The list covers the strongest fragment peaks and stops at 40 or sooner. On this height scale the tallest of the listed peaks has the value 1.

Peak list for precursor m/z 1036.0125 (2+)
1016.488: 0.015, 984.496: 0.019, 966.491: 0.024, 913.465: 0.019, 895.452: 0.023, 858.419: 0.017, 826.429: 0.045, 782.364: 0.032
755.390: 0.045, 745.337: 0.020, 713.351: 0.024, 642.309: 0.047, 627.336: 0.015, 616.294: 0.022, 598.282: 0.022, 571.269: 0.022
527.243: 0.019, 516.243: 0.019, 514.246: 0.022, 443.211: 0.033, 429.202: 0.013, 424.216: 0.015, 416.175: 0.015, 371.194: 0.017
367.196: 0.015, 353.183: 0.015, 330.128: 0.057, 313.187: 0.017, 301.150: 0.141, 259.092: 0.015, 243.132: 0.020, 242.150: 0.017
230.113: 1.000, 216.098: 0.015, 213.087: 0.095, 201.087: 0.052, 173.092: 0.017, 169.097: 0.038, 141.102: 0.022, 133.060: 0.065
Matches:
#1 AEELQALASAIESLESGAAPN (prob. 99%)
Precursor mass error: -0.6 ppm
Explained intensity: 88%
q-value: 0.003
Protein match: Uncharacterized protein (PCOR1329_LOCUS82694, A0ABN9Y5G8)
Location: 111-131
Specificity: one end was not made by the enzyme
Assignments:
133.060,y1
141.102,int. AP-CO
169.097,int. AP
173.092,a2
201.087,b2
213.087,y2-NH3
216.098,int. SGA
230.113,y2
242.150,int. LQ
243.132,int. EL
259.092,int. EE
301.150,y3
313.187,int. LQA
330.128,b3
353.183,int. ELQ-H2O
371.194,int. ELQ
429.202,y5
443.211,b4
516.243,y6
571.269,b5
642.309,b6
755.390,b7
826.429,b8
895.452,b9-H2O
913.465,b9
966.491,b10-H2O
984.496,b10

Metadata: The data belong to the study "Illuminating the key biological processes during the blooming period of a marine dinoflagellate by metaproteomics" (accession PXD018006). The sample is from Prorocentrum donghaiense. Sample conditions: material: cells (field phytoplankton); setting: coastal sea, dinoflagellate bloom area; extract: tryptic peptides, high-pH reversed-phase fraction. Protease used: trypsin. Setup: Q Exactive HF, HCD.